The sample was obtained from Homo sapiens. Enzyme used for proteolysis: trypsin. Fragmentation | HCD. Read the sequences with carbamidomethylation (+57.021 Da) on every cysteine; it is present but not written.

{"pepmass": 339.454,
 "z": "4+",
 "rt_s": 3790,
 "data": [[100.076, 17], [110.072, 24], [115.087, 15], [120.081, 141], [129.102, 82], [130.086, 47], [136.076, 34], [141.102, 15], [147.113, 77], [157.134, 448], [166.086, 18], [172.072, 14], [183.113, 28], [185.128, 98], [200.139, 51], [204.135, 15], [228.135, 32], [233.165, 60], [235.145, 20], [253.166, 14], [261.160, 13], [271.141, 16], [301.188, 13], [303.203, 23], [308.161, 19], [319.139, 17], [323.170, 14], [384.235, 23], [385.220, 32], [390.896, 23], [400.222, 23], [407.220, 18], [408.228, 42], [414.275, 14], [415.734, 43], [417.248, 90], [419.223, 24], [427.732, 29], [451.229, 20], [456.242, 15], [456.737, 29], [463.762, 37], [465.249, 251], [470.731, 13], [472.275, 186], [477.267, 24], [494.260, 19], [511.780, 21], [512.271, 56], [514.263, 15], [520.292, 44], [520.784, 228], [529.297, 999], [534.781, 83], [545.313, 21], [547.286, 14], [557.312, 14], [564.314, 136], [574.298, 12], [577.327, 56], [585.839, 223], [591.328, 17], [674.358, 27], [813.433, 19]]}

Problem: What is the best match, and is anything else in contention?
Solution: IALNLREQGRGK (99%)

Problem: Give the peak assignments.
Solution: 529.297 (y9++), 157.134 (a2+), 520.784 (y9-NH3++), 585.839 (y10++), 472.275 (y8++), 185.128 (b2+), 129.102 (y1-H2O+), 147.113 (y1+), 577.327 (y10-NH3++), 200.139 (LN-CO internal), 130.086 (y1-NH3+), 520.292 (y9-H2O++), 415.734 (y7++), 463.762 (y8-NH3++), 228.135 (LN internal), 674.358 (y6+), 390.896 (y10+++), 384.235 (NLR internal), 545.313 (y5+), 813.433 (y7-NH3+), 407.220 (y7-NH3++), 204.135 (y2+)